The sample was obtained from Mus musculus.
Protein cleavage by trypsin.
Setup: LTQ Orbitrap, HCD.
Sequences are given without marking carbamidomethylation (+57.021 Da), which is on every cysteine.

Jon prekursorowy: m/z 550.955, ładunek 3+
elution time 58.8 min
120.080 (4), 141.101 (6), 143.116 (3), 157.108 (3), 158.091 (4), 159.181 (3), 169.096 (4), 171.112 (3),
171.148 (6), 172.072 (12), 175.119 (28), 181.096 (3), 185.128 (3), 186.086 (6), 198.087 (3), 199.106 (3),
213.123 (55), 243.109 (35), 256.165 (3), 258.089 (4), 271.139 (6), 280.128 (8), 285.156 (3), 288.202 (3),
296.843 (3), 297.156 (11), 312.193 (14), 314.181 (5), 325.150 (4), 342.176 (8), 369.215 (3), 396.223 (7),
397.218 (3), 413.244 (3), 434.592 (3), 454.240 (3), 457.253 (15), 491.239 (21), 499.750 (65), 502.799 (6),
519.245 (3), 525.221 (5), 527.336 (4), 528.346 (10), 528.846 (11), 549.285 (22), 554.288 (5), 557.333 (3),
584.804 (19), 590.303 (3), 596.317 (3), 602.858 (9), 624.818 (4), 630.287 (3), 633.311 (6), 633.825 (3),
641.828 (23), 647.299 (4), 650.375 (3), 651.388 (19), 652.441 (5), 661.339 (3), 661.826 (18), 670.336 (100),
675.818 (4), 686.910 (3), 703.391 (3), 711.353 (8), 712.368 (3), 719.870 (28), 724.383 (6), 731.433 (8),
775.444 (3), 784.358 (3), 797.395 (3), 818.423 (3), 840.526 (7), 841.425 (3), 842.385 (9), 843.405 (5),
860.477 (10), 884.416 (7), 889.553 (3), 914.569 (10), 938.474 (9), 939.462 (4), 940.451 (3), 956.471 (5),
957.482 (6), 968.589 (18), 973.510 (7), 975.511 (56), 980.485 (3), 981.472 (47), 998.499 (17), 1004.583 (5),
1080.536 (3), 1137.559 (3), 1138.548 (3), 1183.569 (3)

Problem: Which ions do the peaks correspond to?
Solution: 175.119: y1 +R, 457.253: y5, 998.499: y10, 499.750: y10^2, 549.285: y11^2 +V, 584.804: y12^2 +A, 641.828: y13^2 +N, 670.336: y14^2 +G, 719.870: y15^2 +V, 213.123: b2 +(ac)-AV, 312.193: b3 +V, 369.215: b4 +G, 554.288: b6 +NA, 157.108: y1-H2O, 158.091: y1-NH3, 724.383: y8-NH3, 884.416: y9-NH3, 981.472: y10-NH3, 491.239: y10-NH3^2, 1080.536: y11-NH3, 633.311: y13-NH3^2, 661.826: y14-NH3^2, 711.353: y15-NH3^2, 185.128: a2, 143.116: AV-CO internal, 171.112: AV internal, 172.072: GN internal, 186.086: NA internal, 243.109: GNA internal, 256.165: VVG internal, 258.089: PC internal, 271.139: VGN internal, 285.156: NAV internal, 342.176: VGNA internal

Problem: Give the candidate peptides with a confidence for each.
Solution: (ac)-AVVGNAVPCGARPGGAR - secure, 99%